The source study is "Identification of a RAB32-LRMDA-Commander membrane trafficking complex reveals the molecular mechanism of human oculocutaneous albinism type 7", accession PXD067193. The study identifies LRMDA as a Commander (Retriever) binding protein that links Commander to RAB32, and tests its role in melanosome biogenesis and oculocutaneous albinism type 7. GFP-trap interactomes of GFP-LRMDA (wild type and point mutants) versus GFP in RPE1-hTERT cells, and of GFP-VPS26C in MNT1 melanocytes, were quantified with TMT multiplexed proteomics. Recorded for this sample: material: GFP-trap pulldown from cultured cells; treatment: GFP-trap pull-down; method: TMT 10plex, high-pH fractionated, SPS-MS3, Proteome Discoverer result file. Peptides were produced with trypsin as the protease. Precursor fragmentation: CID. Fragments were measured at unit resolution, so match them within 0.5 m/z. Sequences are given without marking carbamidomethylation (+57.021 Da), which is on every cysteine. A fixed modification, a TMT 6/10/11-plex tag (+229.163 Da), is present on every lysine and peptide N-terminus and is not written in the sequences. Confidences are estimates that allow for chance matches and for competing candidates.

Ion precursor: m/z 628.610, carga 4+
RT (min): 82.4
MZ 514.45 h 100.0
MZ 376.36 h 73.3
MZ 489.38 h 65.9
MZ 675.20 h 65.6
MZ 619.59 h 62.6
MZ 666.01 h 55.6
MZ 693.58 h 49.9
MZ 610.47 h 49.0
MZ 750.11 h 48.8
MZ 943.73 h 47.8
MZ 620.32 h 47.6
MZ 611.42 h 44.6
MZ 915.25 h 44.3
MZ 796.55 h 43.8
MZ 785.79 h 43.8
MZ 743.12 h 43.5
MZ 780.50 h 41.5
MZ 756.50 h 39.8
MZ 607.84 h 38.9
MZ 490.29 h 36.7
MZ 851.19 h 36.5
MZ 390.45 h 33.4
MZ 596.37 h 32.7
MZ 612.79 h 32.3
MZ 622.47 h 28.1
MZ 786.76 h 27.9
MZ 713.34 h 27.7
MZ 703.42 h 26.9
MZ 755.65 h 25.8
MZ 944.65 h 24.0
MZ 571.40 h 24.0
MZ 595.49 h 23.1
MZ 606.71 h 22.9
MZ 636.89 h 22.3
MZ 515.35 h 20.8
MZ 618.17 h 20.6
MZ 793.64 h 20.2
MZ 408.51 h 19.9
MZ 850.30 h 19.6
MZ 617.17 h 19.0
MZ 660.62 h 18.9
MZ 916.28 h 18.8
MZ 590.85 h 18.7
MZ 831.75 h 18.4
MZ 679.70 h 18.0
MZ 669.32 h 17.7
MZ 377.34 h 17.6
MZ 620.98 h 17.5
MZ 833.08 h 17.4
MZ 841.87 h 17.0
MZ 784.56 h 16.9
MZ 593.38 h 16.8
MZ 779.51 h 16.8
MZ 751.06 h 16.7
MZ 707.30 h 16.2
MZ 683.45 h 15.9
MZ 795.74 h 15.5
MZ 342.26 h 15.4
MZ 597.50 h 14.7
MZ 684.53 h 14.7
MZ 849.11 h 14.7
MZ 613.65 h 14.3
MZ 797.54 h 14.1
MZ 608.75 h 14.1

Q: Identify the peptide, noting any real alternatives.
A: DLKPDNMLISNEGHIK
Reliability: 0.99

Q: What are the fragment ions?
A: 376.36 (y1+ +K) | 489.38 (y2+ +I) | 683.45 (y4+ +GH) | 620.32 (y9++) | 743.12 (y11++ +NM) | 849.11 (y13++ +PD) | 514.45 (b5++) | 571.40 (b6++ +N) | 636.89 (b7++ +M) | 693.58 (b8++ +L) | 750.11 (b9++ +I) | 793.64 (b10++ +S) | 915.25 (b12++ +NE) | 943.73 (b13++ +G) | 675.20 (b14+++ +H) | 377.34 (y1+ 13C)

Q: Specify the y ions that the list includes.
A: y1, y2, y4, y9, y11 and y13.